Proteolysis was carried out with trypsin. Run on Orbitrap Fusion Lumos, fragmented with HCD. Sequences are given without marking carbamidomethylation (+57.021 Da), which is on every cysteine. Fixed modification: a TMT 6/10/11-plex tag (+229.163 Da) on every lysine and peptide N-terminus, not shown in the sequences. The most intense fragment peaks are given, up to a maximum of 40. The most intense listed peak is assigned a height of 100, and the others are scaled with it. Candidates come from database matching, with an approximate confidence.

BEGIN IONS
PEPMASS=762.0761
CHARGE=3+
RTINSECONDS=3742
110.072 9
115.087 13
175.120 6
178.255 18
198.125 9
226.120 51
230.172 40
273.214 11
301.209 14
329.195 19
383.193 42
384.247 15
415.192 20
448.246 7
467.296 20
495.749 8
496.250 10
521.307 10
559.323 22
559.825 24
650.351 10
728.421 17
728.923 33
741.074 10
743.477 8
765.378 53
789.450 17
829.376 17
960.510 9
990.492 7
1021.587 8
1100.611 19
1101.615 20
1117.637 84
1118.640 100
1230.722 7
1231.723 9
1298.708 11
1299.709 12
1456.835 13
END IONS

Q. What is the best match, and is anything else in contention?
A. AM(+15.99)HEDPQIPNYGKPGR
Posterior probability: 99%

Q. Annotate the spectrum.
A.
- y8 iso1, 1118.640
- y8, 1117.637
- b5-CH4SO, 765.378
- tag ion, 230.172
- y8 2+ iso1, 559.825
- y8 2+, 559.323
- y8-NH3 iso1, 1101.615
- b5 2+, 415.192
- y8-NH3, 1100.611
- y3, 329.195
- internal PNYGK, 789.450
- b5, 829.376
- y11 2+, 728.421
- b2-CH4SO, 384.247
- b1, 301.209
- a1, 273.214
- b4-CH4SO, 650.351
- b3-CH4SO, 521.307
- y9 iso1, 1231.723
- imm H, 110.072
- y5, 743.477
- b7-CH4SO, 990.492
- b2, 448.246
- y9, 1230.722
- y1, 175.120